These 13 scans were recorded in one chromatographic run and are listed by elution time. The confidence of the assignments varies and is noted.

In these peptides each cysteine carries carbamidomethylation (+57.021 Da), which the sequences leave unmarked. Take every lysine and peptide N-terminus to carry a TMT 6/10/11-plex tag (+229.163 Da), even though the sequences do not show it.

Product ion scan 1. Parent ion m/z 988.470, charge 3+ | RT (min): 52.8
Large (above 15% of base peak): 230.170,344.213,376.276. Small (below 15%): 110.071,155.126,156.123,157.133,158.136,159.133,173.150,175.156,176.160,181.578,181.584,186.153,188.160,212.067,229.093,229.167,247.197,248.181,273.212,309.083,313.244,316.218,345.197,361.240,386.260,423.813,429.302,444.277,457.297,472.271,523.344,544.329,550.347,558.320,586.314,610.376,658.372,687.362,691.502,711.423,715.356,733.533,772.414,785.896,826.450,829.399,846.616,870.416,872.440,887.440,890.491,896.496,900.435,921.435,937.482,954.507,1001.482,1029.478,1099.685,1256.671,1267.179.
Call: NQNENAEKS[Phospho]DS[Phospho]S[Phospho]DLKK, 0.95
Fragment ions: 230.170 = tag ion; 316.218 = a1; 344.213 = b1; 376.276 = y1; 423.813 = y3^2; 444.277 = a2; 472.271 = b2; 558.320 = a3; 586.314 = b3; 687.362 = a4; 715.356 = b4; 733.533 = y2; 785.896 = b10-H3PO4^2; 829.399 = b5; 846.616 = y3; 872.440 = a6; 900.435 = b6; 1001.482 = a7; 1029.478 = b7

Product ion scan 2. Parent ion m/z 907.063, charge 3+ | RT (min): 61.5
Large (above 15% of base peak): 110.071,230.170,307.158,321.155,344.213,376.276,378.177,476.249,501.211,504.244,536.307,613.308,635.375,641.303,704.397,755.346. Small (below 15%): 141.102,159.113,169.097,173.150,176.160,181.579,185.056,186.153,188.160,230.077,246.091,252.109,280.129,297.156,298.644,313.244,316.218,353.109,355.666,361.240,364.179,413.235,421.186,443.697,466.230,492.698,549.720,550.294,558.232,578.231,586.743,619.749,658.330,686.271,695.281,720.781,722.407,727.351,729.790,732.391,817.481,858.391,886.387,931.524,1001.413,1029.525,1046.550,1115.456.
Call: NCHNMDNGTDSVDNLS[Phospho]VCK as its M+1 isotope, 0.98
Fragment ions: 110.071 = immonium H; 230.077 = internal-DN; 230.170 = tag ion; 246.091 = internal-NM; 252.109 = internal-HN; 316.218 = a1; 321.155 = b3^2; 344.213 = b1; 376.276 = y1; 378.177 = b4^2; 443.697 = b5^2; 476.249 = a2; 492.698 = b6-NH3^2; 501.211 = b6^2; 504.244 = b2; 536.307 = y2; 549.720 = b7-NH3^2; 558.232 = b7^2; 578.231 = b8-NH3^2; 586.743 = b8^2; 613.308 = a3; 635.375 = y3; 641.303 = b3; 686.271 = b10-NH3^2; 704.397 = y4-H3PO4; 727.351 = a4; 729.790 = b11-NH3^2; 755.346 = b4; 817.481 = y5-H3PO4; 858.391 = a5; 886.387 = b5; 931.524 = y6-H3PO4; 1001.413 = b6; 1046.550 = y7-H3PO4; 1115.456 = b7

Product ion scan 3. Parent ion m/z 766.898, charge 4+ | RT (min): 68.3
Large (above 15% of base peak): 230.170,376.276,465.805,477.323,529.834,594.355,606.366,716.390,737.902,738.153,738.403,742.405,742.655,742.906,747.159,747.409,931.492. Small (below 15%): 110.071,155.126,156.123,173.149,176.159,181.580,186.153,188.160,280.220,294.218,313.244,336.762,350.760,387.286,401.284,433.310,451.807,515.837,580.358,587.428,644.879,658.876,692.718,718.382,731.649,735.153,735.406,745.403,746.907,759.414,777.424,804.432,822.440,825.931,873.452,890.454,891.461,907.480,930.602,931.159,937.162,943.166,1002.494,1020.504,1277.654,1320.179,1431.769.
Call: KLTEQEEN[Deamidated]GT[Phospho]KESSEETK, 0.90
Fragment ions: 230.170 = tag ion; 294.218 = b1^2; 350.760 = b2^2; 376.276 = y1; 401.284 = b3^2; 465.805 = b4^2; 477.323 = y2; 529.834 = b5^2; 587.428 = b1; 594.355 = b6^2; 606.366 = y3; 658.876 = b7^2; 716.390 = b8^2; 718.382 = y4-NH3; 735.406 = y4; 742.405 = precursor-H3PO4^4; 742.655 = precursor-H3PO4^4 isotope; 742.906 = precursor-H3PO4^4 2nd isotope; 804.432 = y5-H2O; 822.440 = y5; 825.931 = y11-H3PO4^2; 890.454 = y12-H3PO4^2; 891.461 = y6-H2O; 930.602 = b4; 1020.504 = y7-H2O; 1431.769 = b8

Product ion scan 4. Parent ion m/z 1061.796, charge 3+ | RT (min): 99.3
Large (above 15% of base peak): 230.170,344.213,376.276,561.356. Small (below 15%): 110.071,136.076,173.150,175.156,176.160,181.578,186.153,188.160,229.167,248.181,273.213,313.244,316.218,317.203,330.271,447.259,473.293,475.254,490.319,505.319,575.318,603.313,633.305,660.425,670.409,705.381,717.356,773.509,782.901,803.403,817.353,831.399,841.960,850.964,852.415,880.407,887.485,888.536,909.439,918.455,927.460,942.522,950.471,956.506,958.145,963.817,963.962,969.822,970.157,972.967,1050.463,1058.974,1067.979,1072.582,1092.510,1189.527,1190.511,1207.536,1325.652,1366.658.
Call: NMQNNFNDKS[Phospho]S[Phospho]DS[Phospho]DDIVANK, 0.98
Fragment ions: 230.170 = tag ion; 316.218 = a1; 344.213 = b1; 376.276 = y1; 447.259 = a2; 473.293 = y2-NH3; 475.254 = b2; 490.319 = y2; 561.356 = y3; 575.318 = a3; 603.313 = b3; 660.425 = y4; 717.356 = b4; 773.509 = y5; 782.901 = b9^2; 803.403 = a5; 831.399 = b5; 888.536 = y6; 1072.582 = y8-H3PO4; 1092.510 = b7; 1189.527 = b8-H2O; 1190.511 = b8-NH3; 1207.536 = b8

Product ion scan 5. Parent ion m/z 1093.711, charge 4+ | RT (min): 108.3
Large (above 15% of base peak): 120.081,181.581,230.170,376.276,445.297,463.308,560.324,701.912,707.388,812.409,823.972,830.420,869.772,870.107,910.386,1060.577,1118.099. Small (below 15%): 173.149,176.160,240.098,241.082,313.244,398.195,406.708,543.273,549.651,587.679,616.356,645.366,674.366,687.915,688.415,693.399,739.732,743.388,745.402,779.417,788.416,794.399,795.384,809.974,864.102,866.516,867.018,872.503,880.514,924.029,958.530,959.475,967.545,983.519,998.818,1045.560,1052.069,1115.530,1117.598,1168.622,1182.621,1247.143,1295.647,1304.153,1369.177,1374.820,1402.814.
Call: SRQGTQASKPFLSSADNEEDEES[Phospho]SFS[Phospho]S[Phospho]NDS[Phospho]K, 0.25; alternatively SRQGTQASKPFLSSADNEEDEESS[Phospho]FS[Phospho]S[Phospho]NDS[Phospho]K, 0.25; alternatively SRQGTQASKPFLSSADNEEDEES[Phospho]S[Phospho]FSS[Phospho]NDS[Phospho]K, 0.25; alternatively SRQGTQASKPFLSSADNEEDEES[Phospho]S[Phospho]FS[Phospho]SNDS[Phospho]K, 0.25
Fragment ions (top candidate): 120.081 = immonium F; 230.170 = tag ion; 376.276 = y1; 445.297 = y2-H3PO4; 543.273 = y2; 549.651 = b11^3; 560.324 = y3-H3PO4; 616.356 = b13^3; 645.366 = b14^3; 674.366 = y4-H3PO4; 693.399 = b9-NH3^2; 701.912 = b9^2; 707.388 = b16^3; 745.402 = b17^3; 788.416 = b18^3; 823.972 = b11^2; 869.772 = b20^3; 870.107 = b20^3 isotope; 880.514 = b12^2; 924.029 = b13^2; 958.530 = b7; 967.545 = b14^2; 1045.560 = b8; 1052.069 = b16-NH3^2; 1060.577 = b16^2; 1117.598 = b17^2; 1118.099 = b17^2 isotope; 1295.647 = b20-NH3^2; 1304.153 = b20^2; 1374.820 = a9; 1402.814 = b9

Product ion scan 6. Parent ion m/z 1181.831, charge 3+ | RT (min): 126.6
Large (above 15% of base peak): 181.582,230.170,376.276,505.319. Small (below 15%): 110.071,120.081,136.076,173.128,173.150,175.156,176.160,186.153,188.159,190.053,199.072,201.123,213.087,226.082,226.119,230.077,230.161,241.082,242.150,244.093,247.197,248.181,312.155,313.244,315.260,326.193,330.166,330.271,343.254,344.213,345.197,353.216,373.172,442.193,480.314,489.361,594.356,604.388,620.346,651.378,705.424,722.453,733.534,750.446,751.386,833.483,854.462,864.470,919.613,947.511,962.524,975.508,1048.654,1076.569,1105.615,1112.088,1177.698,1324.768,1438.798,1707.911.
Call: LHNGVMENS[Phospho]T[Phospho]M[Oxidation]NDDDNNMLQLMDEK as its M+1 isotope, 0.30; alternatively LHNGVM[Oxidation]ENS[Phospho]T[Phospho]MNDDDNNMLQLMDEK as its M+1 isotope, 0.30; alternatively LHNGVMENS[Phospho]T[Phospho]MNDDDNNM[Oxidation]LQLMDEK as its M+1 isotope, 0.30
Fragment ions (top candidate): 110.071 = immonium H; 230.170 = tag ion; 315.260 = a1; 326.193 = b4^2; 343.254 = b1; 376.276 = y1; 480.314 = b2; 505.319 = y2; 594.356 = b3; 620.346 = y3; 651.378 = b4; 722.453 = a5; 750.446 = b5; 751.386 = y4; 864.470 = y5; 975.508 = y6-NH3; 1105.615 = y7

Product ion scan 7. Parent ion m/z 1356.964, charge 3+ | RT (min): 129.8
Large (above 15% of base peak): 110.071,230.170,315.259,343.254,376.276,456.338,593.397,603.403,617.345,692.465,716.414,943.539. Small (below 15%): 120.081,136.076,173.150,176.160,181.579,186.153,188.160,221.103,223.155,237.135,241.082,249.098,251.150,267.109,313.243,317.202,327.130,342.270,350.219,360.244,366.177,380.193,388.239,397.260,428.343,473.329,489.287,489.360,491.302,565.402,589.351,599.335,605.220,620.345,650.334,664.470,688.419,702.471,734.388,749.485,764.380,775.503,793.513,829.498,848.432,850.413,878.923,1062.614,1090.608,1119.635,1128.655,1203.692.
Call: IIHVTPNDY[Phospho]DEGDGYVEHIYSDGSNS[Phospho]VVNIK as its M+1 isotope, 0.15; alternatively IIHVTPNDY[Phospho]DEGDGYVEHIYSDGS[Phospho]NSVVNIK as its M+1 isotope, 0.15; alternatively IIHVTPNDYDEGDGYVEHIYS[Phospho]DGSNS[Phospho]VVNIK as its M+1 isotope, 0.10; alternatively IIHVTPNDYDEGDGYVEHIYS[Phospho]DGS[Phospho]NSVVNIK as its M+1 isotope, 0.10
Fragment ions (top candidate): 110.071 = immonium H; 136.076 = immonium Y; 223.155 = internal-IH-CO; 230.170 = tag ion; 237.135 = internal-HV; 249.098 = internal-EH-H2O; 251.150 = internal-IH; 267.109 = internal-EH; 315.259 = a1; 327.130 = internal-PND; 343.254 = b1; 350.219 = internal-IHV; 366.177 = internal-VEH; 376.276 = y1; 380.193 = internal-EHI; 397.260 = b5^2; 428.343 = a2; 456.338 = b2; 489.360 = y2; 565.402 = a3; 593.397 = b3; 603.403 = y3; 664.470 = a4; 692.465 = b4; 702.471 = y4; 775.503 = b5-H2O; 793.513 = b5; 1119.635 = b8; 1128.655 = y9-H3PO4

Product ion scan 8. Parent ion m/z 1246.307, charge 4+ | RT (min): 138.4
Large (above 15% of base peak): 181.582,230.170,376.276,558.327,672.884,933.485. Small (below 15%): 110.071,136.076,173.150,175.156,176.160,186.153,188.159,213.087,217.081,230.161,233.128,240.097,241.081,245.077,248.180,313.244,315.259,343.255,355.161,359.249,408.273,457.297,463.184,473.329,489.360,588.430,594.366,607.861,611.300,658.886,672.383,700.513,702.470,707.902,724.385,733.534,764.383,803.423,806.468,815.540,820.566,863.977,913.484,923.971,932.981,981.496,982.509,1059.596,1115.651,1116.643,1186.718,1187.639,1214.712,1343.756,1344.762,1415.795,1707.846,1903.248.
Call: not identified

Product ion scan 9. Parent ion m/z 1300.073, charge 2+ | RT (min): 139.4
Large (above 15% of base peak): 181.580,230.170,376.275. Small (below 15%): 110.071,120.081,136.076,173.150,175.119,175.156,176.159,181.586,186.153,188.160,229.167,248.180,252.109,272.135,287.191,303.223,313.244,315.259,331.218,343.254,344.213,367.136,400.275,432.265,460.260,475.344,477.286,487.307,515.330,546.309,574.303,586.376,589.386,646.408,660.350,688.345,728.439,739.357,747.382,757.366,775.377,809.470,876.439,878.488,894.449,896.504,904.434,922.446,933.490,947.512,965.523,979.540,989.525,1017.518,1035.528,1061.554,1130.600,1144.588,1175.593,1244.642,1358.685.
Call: TENNS[Phospho]FLLNNS[Phospho]S[Phospho]YGNVK, 0.90
Fragment ions: 120.081 = immonium F; 136.076 = immonium Y; 230.170 = tag ion; 303.223 = a1; 331.218 = b1; 376.275 = y1; 432.265 = a2; 460.260 = b2; 475.344 = y2; 546.309 = a3; 574.303 = b3; 589.386 = y3; 646.408 = y4; 660.350 = a4; 688.345 = b4; 757.366 = b5-H3PO4; 809.470 = y5; 878.488 = y6-H3PO4; 904.434 = b6-H3PO4; 1017.518 = b7-H3PO4; 1130.600 = b8-H3PO4; 1244.642 = b9-H3PO4; 1358.685 = b10-H3PO4

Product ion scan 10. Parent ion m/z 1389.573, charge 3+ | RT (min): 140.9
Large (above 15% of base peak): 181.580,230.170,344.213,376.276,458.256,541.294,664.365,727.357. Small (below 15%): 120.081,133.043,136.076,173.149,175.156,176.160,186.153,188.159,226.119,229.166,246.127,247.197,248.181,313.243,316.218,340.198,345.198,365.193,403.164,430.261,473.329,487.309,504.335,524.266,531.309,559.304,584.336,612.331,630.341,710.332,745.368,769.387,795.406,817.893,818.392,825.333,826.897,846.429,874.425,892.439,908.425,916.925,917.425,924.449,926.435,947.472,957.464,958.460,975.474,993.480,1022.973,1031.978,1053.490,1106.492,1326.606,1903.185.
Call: NNTADFT[Phospho]PQRYDT[Phospho]DQT[Phospho]INFECIEEMCQK, 0.55; alternatively NNTADFT[Phospho]PQRY[Phospho]DT[Phospho]DQTINFECIEEMCQK, 0.05; alternatively NNTADFT[Phospho]PQRY[Phospho]DTDQT[Phospho]INFECIEEMCQK, 0.05; alternatively NNTADFTPQRY[Phospho]DT[Phospho]DQT[Phospho]INFECIEEMCQK, 0.05
Fragment ions (top candidate): 120.081 = immonium F; 133.043 = immonium C(cam); 136.076 = immonium Y; 226.119 = internal-PQ; 230.170 = tag ion; 316.218 = a1; 344.213 = b1; 376.276 = y1; 403.164 = internal-ECI; 430.261 = a2; 458.256 = b2; 487.309 = y2-NH3; 504.335 = y2; 531.309 = a3; 541.294 = b3-H2O; 559.304 = b3; 612.331 = b4-H2O; 630.341 = b4; 664.365 = y3; 727.357 = b5-H2O; 745.368 = b5; 795.406 = y4; 817.893 = b12-H3PO4^2; 818.392 = b12-H3PO4^2 isotope; 874.425 = b6-H2O; 892.439 = b6; 924.449 = y5; 975.474 = b7-H3PO4; 1053.490 = y6; 1326.606 = y8

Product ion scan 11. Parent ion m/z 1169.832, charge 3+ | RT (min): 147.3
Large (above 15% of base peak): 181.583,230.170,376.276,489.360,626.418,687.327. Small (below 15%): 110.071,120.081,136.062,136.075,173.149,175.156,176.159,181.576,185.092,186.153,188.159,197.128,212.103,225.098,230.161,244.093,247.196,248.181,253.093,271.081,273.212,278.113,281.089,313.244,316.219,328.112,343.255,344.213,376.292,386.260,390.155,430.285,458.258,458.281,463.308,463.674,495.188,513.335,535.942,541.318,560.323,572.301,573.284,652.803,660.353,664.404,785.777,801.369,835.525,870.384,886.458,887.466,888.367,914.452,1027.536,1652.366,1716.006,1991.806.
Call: NNNDNILTS[Phospho]NSGS[Phospho]DDIS[Phospho]FFENNHIK, 0.10; alternatively NNNDNILTS[Phospho]NS[Phospho]GSDDIS[Phospho]FFENNHIK, 0.10; alternatively NNNDNILTS[Phospho]NS[Phospho]GS[Phospho]DDISFFENNHIK, 0.10; alternatively NNNDNILT[Phospho]S[Phospho]NS[Phospho]GSDDISFFENNHIK, 0.10
Fragment ions (top candidate): 110.071 = immonium H; 120.081 = immonium F; 230.170 = tag ion; 316.219 = a1; 344.213 = b1; 376.276 = y1; 458.258 = b2; 489.360 = y2; 572.301 = b3; 626.418 = y3; 687.327 = b4; 801.369 = b5; 886.458 = a6; 887.466 = a6 isotope; 914.452 = b6; 1027.536 = b7

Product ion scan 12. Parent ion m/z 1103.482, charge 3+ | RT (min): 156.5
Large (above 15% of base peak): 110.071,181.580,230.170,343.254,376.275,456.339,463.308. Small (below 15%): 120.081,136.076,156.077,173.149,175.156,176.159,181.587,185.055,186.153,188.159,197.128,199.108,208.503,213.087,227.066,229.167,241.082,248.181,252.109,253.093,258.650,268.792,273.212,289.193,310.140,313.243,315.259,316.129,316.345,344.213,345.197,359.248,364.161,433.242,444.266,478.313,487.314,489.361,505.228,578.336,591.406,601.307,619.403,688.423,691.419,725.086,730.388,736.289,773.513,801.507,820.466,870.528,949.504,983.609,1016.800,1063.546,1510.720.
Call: LLYS[Phospho]IS[Phospho]LES[Phospho]YDEPEHNEELDSK, 0.50; alternatively LLYS[Phospho]ISLES[Phospho]Y[Phospho]DEPEHNEELDSK, 0.25; alternatively LLYS[Phospho]IS[Phospho]LESY[Phospho]DEPEHNEELDSK, 0.20
Fragment ions (top candidate): 110.071 = immonium H; 136.076 = immonium Y; 230.170 = tag ion; 315.259 = a1; 343.254 = b1; 359.248 = y1-NH3; 364.161 = internal-PEH; 376.275 = y1; 456.339 = b2; 463.308 = y2; 578.336 = y3; 591.406 = a3; 619.403 = b3; 688.423 = b4-H3PO4; 691.419 = y4; 736.289 = internal-PEHNEE; 801.507 = b5-H3PO4; 820.466 = y5; 949.504 = y6; 1063.546 = y7

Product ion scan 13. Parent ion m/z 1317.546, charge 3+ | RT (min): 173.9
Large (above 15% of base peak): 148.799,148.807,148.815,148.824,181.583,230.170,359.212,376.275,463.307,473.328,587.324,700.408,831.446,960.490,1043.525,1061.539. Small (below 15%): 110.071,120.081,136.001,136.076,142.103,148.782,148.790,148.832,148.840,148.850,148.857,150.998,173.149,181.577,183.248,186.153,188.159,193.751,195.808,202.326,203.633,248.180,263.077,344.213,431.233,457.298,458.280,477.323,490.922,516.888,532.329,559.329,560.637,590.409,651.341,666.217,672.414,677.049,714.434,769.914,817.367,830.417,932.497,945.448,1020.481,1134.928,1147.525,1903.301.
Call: EVELMETIENLSDDIGSNNFSY[Phospho]DS[Phospho]NDS[Phospho]SK, 0.20; alternatively EVELMETIENLSDDIGSNNFS[Phospho]Y[Phospho]DSNDS[Phospho]SK, 0.15; alternatively EVELMETIENLS[Phospho]DDIGSNNFSY[Phospho]DSNDS[Phospho]SK, 0.10; alternatively EVELMETIENLSDDIGS[Phospho]NNFSY[Phospho]DSNDS[Phospho]SK, 0.10
Fragment ions (top candidate): 120.081 = immonium F; 136.076 = immonium Y; 230.170 = tag ion; 359.212 = b1; 376.275 = y1; 458.280 = b2; 463.307 = y2; 532.329 = y3-H3PO4; 559.329 = a3; 587.324 = b3; 672.414 = a4; 700.408 = b4; 831.446 = b5; 932.497 = a6; 960.490 = b6; 1043.525 = b7-H2O; 1061.539 = b7

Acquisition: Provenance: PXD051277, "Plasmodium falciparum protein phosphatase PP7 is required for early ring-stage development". Species sampled: Plasmodium falciparum 3D7. The study examines the role of the calcium-dependent phosphatase PP7 in asexual blood-stage Plasmodium falciparum using a rapamycin-inducible DiCre gene disruption line. Schizonts from vehicle (DMSO) and rapamycin-treated PP7-HA:loxP parasites (five replicates each) were pooled into one TMT10plex set for phosphoproteomics, so each run mixes both conditions. The sample: strain: 3D7 DiCre PP7-HA:loxP; material: schizonts (saponin-lysed parasite pellet); medium: RPMI 1640 with Albumax II in human erythrocytes; extract: SMOAC phosphopeptide enrichment, basic reversed-phase fractionation; tmt channels: vehicle (DMSO) vs rapamycin-induced PP7 disruption, 5 each; fraction: fraction 4. The sample was digested using trypsin. Run on Orbitrap Eclipse, fragmented with HCD.